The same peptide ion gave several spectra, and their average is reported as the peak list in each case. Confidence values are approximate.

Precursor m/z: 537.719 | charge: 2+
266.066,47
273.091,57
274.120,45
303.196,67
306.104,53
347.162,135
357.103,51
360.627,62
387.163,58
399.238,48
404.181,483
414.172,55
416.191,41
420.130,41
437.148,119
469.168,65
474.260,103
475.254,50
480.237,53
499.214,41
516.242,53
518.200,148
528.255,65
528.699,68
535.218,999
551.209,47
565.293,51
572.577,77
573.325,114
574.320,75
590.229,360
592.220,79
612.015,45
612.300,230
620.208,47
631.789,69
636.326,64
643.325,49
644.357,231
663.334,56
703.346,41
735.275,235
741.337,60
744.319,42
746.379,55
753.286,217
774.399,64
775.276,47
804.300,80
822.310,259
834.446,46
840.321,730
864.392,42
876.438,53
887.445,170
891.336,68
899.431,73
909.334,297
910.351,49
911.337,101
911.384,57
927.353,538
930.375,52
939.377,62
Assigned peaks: 347.162 -> y3 +GDR; 404.181 -> y4 +G; 551.209 -> y5 +M[+15.9949]; 753.286 -> y6 +W[+15.9949]; 840.321 -> y7 +S; 927.353 -> y8 +S; 387.163 -> y4-NH3; 735.275 -> y6-H2O; 822.310 -> y7-H2O; 909.334 -> y8-H2O; 528.699 -> p-H2O++; 437.148 -> internal SW[+15.9949]M[+15.9949]; 910.351 -> y8-H2O isotope
Sequence: FSSW[+15.9949]M[+15.9949]GGDR
Confidence in the match: confident
Close rivals: -
Matched intensity: 40%
Cleavages seen: 6 of 8

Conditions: The analysed material came from Zea mays. The peptide ions were fragmented by CID.